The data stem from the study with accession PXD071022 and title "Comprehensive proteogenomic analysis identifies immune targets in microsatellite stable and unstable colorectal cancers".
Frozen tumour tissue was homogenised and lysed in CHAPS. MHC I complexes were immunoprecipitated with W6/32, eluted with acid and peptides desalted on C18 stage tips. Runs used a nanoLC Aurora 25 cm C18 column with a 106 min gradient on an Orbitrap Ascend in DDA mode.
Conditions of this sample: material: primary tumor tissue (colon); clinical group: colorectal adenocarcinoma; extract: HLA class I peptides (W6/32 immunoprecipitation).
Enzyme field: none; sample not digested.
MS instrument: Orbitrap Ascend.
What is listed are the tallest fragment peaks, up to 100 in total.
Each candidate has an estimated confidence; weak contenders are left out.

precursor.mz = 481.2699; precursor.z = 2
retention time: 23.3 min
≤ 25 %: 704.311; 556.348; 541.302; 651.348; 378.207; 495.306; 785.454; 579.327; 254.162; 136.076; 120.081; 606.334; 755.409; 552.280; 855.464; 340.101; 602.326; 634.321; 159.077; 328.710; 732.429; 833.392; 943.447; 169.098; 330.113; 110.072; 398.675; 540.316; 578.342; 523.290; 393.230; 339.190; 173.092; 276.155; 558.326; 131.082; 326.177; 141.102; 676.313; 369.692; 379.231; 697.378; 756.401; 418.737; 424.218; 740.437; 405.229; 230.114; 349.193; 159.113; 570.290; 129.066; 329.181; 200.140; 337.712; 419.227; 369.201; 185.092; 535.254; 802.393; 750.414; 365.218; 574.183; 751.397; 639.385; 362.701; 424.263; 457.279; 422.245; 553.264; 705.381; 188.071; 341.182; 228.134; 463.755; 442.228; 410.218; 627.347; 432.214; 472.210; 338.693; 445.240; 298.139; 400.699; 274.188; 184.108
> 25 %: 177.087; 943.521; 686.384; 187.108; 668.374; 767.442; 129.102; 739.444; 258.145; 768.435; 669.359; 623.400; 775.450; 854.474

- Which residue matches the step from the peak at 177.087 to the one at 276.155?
  The gap equals 99.068 and corresponds to valine (V), which has a residue mass of 99.068.

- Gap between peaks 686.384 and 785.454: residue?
  Observed 99.070, residue mass 99.068, matched to valine (V).

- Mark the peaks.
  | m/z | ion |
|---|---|
| 177.09 | y2 |
| 686.38 | b6 |
| 668.37 | b6-H2O |
| 767.44 | b7-H2O |
| 258.15 | y3-H2O |
| 669.36 | b6-NH3 |
| 854.47 | b8-H2O |
| 541.30 | b5-NH3 |
| 785.45 | b7 |
| 855.46 | b8-NH3 |
| 159.08 | y2-H2O |
| 732.43 | y7 |
| 540.32 | b5-H2O |
| 393.23 | b7++ |
| 276.16 | y3 |
| 558.33 | b5 |
| 230.11 | b2 |
| 329.18 | int. TVQ |
| 457.28 | int. KTVQ |
| 341.18 | b3-NH3 |
| 442.23 | b4-NH3 |

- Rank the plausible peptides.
  QTKTVQVSA, confident, 98%

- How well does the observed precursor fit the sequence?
  Taking 481.2693 as the calculated m/z, the error equals +1.3 ppm.

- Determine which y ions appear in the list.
  y2, y3 and y7.

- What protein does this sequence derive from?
  Gasdermin-E (GSDME, O60443), residues 187 to 195.

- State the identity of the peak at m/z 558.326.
  Ion: b5. m/z: 558.326. Corresponds to the first 5 residues (QTKTV), charge 1+.